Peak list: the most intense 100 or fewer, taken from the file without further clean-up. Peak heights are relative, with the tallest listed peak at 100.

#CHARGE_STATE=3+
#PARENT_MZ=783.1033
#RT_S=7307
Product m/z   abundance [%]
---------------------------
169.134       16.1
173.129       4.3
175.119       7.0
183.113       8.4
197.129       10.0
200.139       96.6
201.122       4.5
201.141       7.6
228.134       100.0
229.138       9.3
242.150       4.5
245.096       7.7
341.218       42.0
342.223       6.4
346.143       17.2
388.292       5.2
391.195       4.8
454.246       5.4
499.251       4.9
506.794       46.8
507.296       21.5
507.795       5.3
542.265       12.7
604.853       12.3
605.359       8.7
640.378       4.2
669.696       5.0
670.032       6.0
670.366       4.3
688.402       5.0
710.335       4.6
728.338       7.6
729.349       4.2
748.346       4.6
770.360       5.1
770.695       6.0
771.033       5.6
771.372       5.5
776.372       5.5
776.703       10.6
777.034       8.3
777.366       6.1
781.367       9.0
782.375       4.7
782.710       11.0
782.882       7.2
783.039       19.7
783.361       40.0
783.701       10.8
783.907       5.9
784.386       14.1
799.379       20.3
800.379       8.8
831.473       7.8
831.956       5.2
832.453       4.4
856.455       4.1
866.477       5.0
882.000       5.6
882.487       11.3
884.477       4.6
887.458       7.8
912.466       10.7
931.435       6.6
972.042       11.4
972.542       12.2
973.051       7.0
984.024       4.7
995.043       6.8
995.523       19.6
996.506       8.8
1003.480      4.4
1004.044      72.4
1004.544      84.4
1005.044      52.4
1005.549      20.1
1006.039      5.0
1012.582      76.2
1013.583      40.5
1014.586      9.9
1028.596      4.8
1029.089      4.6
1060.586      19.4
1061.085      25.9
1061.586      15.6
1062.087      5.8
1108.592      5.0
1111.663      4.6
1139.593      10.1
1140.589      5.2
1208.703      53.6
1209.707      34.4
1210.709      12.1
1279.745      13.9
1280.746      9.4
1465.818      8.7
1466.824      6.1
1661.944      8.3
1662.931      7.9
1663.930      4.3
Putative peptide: NILPM[Oxidation]TPVWAPVPNLNADLKK
Reliability: 99%
Mods: oxidation on M5
Elemental formula: C108H175N27O29S
Bonds covered: 11 of 20
Organism: Homo sapiens
Observed mass: 2346.288 Da
Order taken from the database: N1-I2, P4-M5, P7-V8, P13-L15, N16-D18, L19-K21
Matched peaks:
ion	m/z
internal-PV-CO	169.134
internal-PV	197.129
a2	200.139
a2 M+1	201.141
b2	228.134
b2 M+1	229.138
internal-PM[Oxidation]	245.096
b3	341.218
b3 M+1	342.223
internal-PM[Oxidation]T	346.143
y3	388.292
internal-PVWA	454.246
y9²⁺	506.794
y9²⁺ M+1	507.296
y9²⁺ M+2	507.795
internal-PM[Oxidation]TPV	542.265
y11²⁺	604.853
y11²⁺ M+1	605.359
y12²⁺	640.378
y18³⁺	669.696
y18³⁺ M+1	670.032
y18³⁺ M+2	670.366
y6	688.402
y15²⁺	831.473
y16²⁺	882.000
b8	882.487
y18-CH4SO²⁺	972.042
y18-CH4SO²⁺ M+1	972.542
y18-CH4SO²⁺ M+2	973.051
y18-H2O²⁺	995.043
y18-NH3²⁺	995.523
y18²⁺	1004.044
y18²⁺ M+1	1004.544
y18²⁺ M+2	1005.044
y18²⁺ M+3	1005.549
y9	1012.582
y9 M+1	1013.583
y9 M+2	1014.586
y19²⁺	1060.586
y19²⁺ M+1	1061.085
y19²⁺ M+2	1061.586
y19²⁺ M+3	1062.087
y10	1111.663
b10	1139.593
b10 M+1	1140.589
y11	1208.703
y11 M+1	1209.707
y11 M+2	1210.709
y12	1279.745
y12 M+1	1280.746
y13	1465.818
y13 M+1	1466.824
y15	1661.944

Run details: Derived from Homo sapiens. The data were collected using HCD fragmentation.